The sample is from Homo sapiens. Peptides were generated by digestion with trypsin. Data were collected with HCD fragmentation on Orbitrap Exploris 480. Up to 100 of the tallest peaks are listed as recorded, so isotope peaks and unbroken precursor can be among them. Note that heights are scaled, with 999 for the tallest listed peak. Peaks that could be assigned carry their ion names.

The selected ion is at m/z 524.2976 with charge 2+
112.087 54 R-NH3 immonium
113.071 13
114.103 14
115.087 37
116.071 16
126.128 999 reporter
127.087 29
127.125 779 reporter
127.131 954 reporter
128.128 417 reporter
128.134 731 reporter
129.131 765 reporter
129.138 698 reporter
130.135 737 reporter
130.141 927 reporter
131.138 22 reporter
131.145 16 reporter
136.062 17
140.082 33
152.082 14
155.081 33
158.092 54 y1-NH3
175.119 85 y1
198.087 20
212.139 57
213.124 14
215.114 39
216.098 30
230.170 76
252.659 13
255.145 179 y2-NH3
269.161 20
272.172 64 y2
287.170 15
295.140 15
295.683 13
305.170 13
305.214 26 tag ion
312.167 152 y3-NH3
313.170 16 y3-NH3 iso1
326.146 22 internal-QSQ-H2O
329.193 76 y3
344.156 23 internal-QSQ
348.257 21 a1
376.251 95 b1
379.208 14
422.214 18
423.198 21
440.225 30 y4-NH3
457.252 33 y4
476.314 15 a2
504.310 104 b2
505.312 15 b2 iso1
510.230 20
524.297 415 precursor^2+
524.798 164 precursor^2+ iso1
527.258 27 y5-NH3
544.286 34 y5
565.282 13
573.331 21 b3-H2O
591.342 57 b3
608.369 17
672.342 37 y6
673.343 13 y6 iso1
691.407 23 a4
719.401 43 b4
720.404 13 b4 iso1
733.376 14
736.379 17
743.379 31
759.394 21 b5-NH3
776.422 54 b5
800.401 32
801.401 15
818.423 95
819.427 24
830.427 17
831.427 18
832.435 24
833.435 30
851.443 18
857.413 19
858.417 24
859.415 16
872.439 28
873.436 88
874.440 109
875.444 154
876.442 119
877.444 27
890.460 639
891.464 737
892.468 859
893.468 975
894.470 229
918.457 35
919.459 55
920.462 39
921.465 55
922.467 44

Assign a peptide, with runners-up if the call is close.
(+304.21)-AQSQGPR
Reliability: firm

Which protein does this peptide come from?
Synaptopodin 2-like protein (SYNPO2L, Q9H987), residues 831 to 837.

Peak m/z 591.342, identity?
The peak at m/z 591.342 belongs to b3, i.e. the first 3 residues (AQS), charge 1+.